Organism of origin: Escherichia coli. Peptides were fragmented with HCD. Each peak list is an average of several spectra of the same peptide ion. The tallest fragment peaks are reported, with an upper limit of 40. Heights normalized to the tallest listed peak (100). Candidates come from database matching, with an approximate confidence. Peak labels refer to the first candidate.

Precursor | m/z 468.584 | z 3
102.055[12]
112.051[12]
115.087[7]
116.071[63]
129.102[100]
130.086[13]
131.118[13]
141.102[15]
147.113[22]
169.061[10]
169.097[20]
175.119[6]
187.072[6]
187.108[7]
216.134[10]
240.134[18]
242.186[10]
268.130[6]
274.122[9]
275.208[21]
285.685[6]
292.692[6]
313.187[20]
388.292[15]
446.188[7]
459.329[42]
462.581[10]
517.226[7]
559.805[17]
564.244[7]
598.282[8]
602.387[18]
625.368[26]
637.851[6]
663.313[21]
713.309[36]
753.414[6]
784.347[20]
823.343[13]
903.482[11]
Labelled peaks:
147.113	y1
275.208	y2
388.292	y3
459.329	y4
602.387	y5
903.482	y8
559.805	y10^2
637.851	y12^2
187.072	b2
129.102	y1-18
130.086	y1-17
292.692	y5-18^2
169.061	b2-18
268.130	b3-18
598.282	b6-18
713.309	b7-18
784.347	b8-18
102.055	a1
462.581	parent-18^3
169.097	int. VS-18
187.108	int. VS
216.134	int. SK
242.186	int. LK
446.188	int. SKDD
Peptide call: EGVSKDDAE(me)ALKK
P(correct): 0.98
Other contenders: nothing close
Formula: C59H102N16O23
Explained intensity: 64%
Cleavages seen: 9 of 12